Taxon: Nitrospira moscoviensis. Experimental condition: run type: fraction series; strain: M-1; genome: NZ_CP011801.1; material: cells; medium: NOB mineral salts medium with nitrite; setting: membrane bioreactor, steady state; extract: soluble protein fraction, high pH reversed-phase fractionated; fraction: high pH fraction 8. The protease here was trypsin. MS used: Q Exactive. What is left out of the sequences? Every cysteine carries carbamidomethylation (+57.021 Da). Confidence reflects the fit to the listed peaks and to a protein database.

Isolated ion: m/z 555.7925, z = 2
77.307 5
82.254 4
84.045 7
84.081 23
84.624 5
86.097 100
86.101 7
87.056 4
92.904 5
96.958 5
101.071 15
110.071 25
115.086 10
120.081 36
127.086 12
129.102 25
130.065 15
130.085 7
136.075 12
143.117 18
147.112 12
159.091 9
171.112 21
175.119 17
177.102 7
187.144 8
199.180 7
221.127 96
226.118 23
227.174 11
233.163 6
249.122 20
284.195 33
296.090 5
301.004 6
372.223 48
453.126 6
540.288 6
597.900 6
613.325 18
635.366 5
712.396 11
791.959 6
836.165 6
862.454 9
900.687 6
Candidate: TFLETFPQK
Match confidence: fairly high, 85%
Formula: C53H79N11O15
Monoisotopic mass: 1109.5757 Da
Mass error: -4.7 ppm
Explained intensity: 56%
Bond coverage: 3 of 8
Source protein: NADH-quinone oxidoreductase, subunits C and D (nuoCD, A0A0K2G8R0)
Position in protein: 366-374
Protein's organism: Nitrospira moscoviensis
Order taken from the database: T1-F2, L3-F6, P7-Q8
Fragment annotation: 86.10 Imm-L/I, 221.13 a2+, 372.22 y3+, 120.08 Imm-F, 129.10 y1-H2O+, 226.12 internal PQ, 84.08 Imm-K-NH3, 249.12 b2+, 101.07 Imm-Q, 147.11 y1+, 862.45 y7+, 130.09 y1-NH3+, 84.05 Imm-E-H2O